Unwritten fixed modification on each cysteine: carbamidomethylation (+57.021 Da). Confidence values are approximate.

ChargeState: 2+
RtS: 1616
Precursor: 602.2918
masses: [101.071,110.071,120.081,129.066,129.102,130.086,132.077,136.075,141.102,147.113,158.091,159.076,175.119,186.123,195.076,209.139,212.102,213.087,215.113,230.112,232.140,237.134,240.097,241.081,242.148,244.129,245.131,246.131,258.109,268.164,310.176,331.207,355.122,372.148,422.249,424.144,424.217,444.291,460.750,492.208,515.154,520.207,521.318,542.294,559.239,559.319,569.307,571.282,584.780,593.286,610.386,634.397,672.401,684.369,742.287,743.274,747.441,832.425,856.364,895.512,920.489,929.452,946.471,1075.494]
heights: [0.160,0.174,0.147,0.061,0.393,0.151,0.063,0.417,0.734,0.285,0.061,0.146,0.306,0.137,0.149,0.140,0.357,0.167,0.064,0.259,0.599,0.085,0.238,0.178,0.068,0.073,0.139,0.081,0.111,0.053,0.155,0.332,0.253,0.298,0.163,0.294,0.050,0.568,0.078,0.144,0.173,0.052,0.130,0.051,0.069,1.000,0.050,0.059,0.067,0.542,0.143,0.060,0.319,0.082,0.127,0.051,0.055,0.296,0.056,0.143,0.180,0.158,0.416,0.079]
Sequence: QENCIDLVGR (high, 99%)
Modifications: only the fixed ones; Molecular formula: C48H82N16O18S; Mass error: -1.9 ppm; Matched intensity: 52%; Protein: Splicing factor 3B subunit 1 (SF3B1, O75533); Taxon: Homo sapiens; Measured neutral mass: 1202.569 Da
Annotation:
y1: 175.12
y2: 232.14
y3: 331.21
y4: 444.29
y5: 559.32
y6: 672.40
y7: 832.43
y8: 946.47
b2: 258.11
b3: 372.15
y1-NH3: 158.09
y2-NH3: 215.11
y5-NH3: 542.29
y8-NH3: 929.45
b2-H2O: 240.10
b2-NH3: 241.08
b3-NH3: 355.12
b4-NH3: 515.15
b6-H2O: 742.29
b6-NH3: 743.27
a1: 101.07
a2: 230.11
precursor-H2O++: 593.29

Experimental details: Source species: Homo sapiens. Sample conditions: run type: fraction series; strain: MHCC97H; material: cells; health: hepatocellular carcinoma; method: Q Exactive, data-dependent LC-MS/MS. The fragments were produced by HCD.